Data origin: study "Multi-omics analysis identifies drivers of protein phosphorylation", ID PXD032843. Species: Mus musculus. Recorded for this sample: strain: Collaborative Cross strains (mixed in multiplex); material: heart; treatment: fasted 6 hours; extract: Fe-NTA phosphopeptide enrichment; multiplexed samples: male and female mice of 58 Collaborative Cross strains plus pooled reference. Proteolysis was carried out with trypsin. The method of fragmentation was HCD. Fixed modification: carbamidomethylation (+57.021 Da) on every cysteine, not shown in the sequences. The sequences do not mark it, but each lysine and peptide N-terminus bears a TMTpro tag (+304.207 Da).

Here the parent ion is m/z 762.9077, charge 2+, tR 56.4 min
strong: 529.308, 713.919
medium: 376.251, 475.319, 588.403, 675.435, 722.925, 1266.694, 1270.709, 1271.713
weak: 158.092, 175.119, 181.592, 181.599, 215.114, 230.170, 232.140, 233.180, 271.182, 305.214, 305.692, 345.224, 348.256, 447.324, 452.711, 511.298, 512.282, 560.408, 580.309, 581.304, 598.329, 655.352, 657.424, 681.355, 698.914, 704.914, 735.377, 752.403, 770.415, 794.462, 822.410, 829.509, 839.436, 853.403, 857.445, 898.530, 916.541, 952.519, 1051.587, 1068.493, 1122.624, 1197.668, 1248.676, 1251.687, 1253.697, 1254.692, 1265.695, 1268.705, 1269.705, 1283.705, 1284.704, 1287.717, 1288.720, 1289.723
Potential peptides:
#1 AVISPGS[Phospho]PSLGR [very high, 98%]
PTMs: phosphorylation on S7
Calculated monoisotopic mass: 1523.8033 Da
Matched intensity: 60%
Bonds covered: 9 of 11
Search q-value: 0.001
Neutral mass: 1523.801 Da
Annotated peaks: 158.092 y1-NH3, 175.119 y1, 215.114 y2-NH3, 232.140 y2, 305.214 whole tag, 345.224 y3, 348.256 a1, 376.251 b1, 447.324 a2, 475.319 b2, 511.298 y5-H2O, 512.282 y5-NH3, 529.308 y5, 560.408 a3, 588.403 b3, 598.329 y6-H3PO4, 655.352 y7-H3PO4, 657.424 b4-H2O, 675.435 b4, 713.919 parent-H3PO4(2+), 752.403 y8-H3PO4, 829.509 b6, 839.436 y9-H3PO4, 898.530 b7-H3PO4, 952.519 y10-H3PO4, 1051.587 y11-H3PO4